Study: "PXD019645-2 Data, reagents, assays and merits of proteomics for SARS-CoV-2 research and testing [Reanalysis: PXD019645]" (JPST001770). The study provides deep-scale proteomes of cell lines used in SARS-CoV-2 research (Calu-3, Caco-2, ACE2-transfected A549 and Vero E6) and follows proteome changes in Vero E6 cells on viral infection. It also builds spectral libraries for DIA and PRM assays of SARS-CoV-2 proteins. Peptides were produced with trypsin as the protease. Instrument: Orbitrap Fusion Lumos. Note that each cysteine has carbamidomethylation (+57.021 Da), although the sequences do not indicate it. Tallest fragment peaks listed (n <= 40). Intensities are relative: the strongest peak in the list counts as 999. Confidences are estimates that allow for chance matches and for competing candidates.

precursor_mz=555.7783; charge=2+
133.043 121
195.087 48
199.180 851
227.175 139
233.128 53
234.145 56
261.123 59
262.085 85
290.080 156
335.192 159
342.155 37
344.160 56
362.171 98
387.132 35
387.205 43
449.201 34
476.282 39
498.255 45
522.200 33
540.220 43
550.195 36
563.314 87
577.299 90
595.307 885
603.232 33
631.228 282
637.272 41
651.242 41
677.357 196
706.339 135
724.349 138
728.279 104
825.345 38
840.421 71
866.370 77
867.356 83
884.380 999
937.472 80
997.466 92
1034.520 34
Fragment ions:
234.15 → y2
335.19 → y3
498.26 → y4
595.31 → y5
724.35 → y6
884.38 → y7
997.47 → y8
227.18 → b2
387.21 → b3
577.30 → y5-H2O
706.34 → y6-H2O
866.37 → y7-H2O
867.36 → y7-NH3
199.18 → a2
233.13 → internal PY-CO
261.12 → internal PY
262.09 → internal CE-CO
290.08 → internal CE
344.16 → internal PYT-H2O
362.17 → internal PYT
387.13 → internal CEP
449.20 → internal PYTS
550.20 → internal CEPY
133.04 → Imm-C(cam)
Top hit: LICEPYTSK (high, 99%)
PTMs: only the fixed ones
Elemental formula: C49H79N11O16S
Calculated monoisotopic mass: 1109.5427 Da
Intensity explained: 79%
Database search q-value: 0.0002
Observed mass: 1109.542 Da